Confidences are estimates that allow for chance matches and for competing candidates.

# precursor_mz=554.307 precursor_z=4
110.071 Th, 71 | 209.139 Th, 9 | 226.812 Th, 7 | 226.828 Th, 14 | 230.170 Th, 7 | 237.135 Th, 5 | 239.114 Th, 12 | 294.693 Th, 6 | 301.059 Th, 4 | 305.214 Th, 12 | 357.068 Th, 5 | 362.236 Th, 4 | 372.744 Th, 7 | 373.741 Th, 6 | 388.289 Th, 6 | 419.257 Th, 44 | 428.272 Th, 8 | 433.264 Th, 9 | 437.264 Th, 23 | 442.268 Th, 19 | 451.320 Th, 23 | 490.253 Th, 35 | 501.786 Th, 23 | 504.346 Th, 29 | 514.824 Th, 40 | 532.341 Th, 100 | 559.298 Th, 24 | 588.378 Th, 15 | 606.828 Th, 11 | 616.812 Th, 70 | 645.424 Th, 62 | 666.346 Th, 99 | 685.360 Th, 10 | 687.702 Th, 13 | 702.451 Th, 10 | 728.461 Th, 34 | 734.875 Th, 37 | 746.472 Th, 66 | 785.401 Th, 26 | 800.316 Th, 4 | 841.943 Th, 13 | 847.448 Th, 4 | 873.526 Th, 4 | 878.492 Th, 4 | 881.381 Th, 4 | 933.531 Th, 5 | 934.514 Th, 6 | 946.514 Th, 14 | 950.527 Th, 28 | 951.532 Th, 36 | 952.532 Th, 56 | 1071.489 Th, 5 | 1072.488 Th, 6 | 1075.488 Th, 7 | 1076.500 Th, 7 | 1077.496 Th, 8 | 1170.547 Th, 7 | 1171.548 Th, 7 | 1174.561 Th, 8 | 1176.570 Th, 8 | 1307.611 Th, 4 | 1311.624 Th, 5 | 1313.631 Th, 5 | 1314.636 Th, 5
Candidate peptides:
#1 [+304.2071]-GGILTHVDDEERHK[+304.2071] [99%]
Molecular formula: C83[13C]14H158N24[15N]4O30; Monoisotopic mass: 2213.2050 Da; Share of listed intensity explained: 71%; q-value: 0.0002; Species: Bdellovibrio bacteriovorus; Measured neutral mass: 2213.199 Da; Stretches of unproven order: none
Peak labels: 451.320 -> y1, 588.378 -> y2, 294.693 -> y2(2+), 372.744 -> y3(2+), 873.526 -> y4, 437.264 -> y4(2+), 501.786 -> y5(2+), 559.298 -> y6(2+), 616.812 -> y7(2+), 666.346 -> y8(2+), 734.875 -> y9(2+), 490.253 -> y9(3+), 785.401 -> y10(2+), 841.943 -> y11(2+), 362.236 -> b1, 419.257 -> b2, 532.341 -> b3, 645.424 -> b4, 746.472 -> b5, 442.268 -> b6(2+), 606.828 -> b9(2+), 728.461 -> b5-H2O, 433.264 -> b6-H2O(2+), 504.346 -> a3, 209.139 -> internal-HV-CO, 237.135 -> internal-HV, 239.114 -> internal-TH, 110.071 -> imm(H), 305.214 -> cleaved tag

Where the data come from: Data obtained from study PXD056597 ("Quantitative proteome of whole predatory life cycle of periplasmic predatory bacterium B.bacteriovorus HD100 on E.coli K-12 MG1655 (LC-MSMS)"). Material from Bdellovibrio bacteriovorus HD100 was analysed. Experimental condition: strain: HD100 and K-12 MG1655; material: cell pellet; genotype: wild type; medium: Ca/HEPES buffer. Protein cleavage by trypsin. Tandem mass spectra were obtained on Orbitrap Fusion Lumos.